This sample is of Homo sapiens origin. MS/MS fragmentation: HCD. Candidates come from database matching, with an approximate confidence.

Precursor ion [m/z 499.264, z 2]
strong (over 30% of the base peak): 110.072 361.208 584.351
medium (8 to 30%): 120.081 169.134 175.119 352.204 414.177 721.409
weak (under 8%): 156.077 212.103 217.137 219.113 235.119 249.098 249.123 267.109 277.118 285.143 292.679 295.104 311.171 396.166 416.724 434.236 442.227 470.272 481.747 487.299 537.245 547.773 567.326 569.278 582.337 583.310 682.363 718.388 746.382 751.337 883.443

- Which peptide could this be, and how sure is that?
  FEHPNVVR
Confidence: very high, 98%

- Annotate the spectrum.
  584.351 [y5] | 110.072 [H immonium] | 361.208 [y6++] | 414.177 [b3] | 721.409 [y6] | 120.081 [F immonium] | 175.119 [y1] | 249.123 [a2] | 292.679 [y5++] | 396.166 [b3-H2O] | 267.109 [int. EH] | 487.299 [y4] | 311.171 [int. PNV] | 212.103 [int. PN] | 249.098 [int. EH-H2O] | 470.272 [y4-NH3] | 567.326 [y5-NH3] | 277.118 [b2] | 416.724 [y7-H2O++] | 235.119 [int. HP]

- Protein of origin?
  Cyclin-dependent kinase 4 (CDK4, P11802), residues 66 to 73; it is shared, with other genes numbering 1.

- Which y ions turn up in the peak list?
  y1, y4, y5 and y6.

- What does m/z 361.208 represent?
  The signal at m/z 361.208 is annotated y6++: the last 6 residues (HPNVVR), charge 2+.